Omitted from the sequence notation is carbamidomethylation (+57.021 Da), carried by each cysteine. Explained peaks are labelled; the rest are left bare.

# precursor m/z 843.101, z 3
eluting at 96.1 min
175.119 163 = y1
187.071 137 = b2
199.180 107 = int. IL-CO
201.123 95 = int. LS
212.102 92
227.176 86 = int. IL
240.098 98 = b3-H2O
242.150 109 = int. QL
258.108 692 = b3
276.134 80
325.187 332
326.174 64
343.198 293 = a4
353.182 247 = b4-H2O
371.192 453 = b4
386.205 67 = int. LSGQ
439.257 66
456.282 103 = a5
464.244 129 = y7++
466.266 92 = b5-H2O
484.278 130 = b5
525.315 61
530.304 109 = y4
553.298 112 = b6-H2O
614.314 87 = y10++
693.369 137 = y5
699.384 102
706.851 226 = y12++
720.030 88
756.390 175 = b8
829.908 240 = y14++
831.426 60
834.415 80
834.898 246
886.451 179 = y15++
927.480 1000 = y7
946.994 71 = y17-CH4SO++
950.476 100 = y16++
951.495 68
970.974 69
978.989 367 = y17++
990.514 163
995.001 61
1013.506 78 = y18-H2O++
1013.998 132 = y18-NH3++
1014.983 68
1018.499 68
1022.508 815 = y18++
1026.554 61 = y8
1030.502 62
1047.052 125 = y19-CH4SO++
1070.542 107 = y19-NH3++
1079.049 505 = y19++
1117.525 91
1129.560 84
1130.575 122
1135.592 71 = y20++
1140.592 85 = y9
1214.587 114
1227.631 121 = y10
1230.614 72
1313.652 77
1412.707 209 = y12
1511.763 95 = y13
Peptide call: EGAILSGQLM[Oxidation]VGQSNVPHYQNLR
Confidence: almost certain
Modifications: oxidation on M10
Theoretical neutral mass: 2526.2649 Da
Backbone bonds with an ion: 17 of 22
Source protein: F-box/LRR-repeat protein 18 (FBXL18, Q96ME1)
Measured neutral mass: 2526.281 Da

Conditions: Biological source: Homo sapiens. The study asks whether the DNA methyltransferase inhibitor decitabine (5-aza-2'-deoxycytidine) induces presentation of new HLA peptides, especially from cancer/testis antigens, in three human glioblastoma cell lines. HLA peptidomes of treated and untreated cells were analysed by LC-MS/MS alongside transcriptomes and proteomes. Conditions of this sample: material: glioblastoma cell line cells. Tandem mass spectra were obtained by HCD.